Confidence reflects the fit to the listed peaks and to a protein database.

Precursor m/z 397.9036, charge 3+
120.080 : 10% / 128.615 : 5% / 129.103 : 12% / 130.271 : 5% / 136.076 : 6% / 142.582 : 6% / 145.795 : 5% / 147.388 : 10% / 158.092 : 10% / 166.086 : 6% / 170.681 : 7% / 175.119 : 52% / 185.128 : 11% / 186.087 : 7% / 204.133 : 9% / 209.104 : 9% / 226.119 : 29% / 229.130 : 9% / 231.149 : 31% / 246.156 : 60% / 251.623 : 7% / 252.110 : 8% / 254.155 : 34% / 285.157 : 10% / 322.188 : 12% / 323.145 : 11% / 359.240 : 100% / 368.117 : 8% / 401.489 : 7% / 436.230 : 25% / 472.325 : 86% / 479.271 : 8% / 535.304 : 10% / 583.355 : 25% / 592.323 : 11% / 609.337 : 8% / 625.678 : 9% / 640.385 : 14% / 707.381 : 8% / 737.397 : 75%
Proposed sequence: LAHNVGQLLAR (99%)
Modified residues: none
Formula: C52H90N18O14
Monoisotopic mass: 1190.6884 Da
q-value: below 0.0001
Observed mass: 1190.689 Da
Peak annotations: 175.12 (y1), 246.16 (y2), 359.24 (y3), 472.33 (y4), 185.13 (b2), 322.19 (b3), 436.23 (b4), 535.30 (b5), 592.32 (b6), 158.09 (y1-17), 229.13 (y2-17), 583.36 (y5-17), 640.39 (y6-17), 186.09 (int. GQ), 209.10 (int. AH), 252.11 (int. HN), 285.16 (int. VGQ), 323.15 (int. AHN)

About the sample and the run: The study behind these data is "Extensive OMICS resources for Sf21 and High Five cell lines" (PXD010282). Species listed for the study: Spodoptera frugiperda and Trichoplusia ni. Experimental condition: strain: High Five; material: cells; extract: tryptic peptides, high pH reversed-phase prefractionated; method: MaxQuant Andromeda peak list, HCD FTMS. Proteins were cut into peptides with trypsin. Peaks come from MaxQuant's processed lists, in which most multiply charged fragments are given as 1+.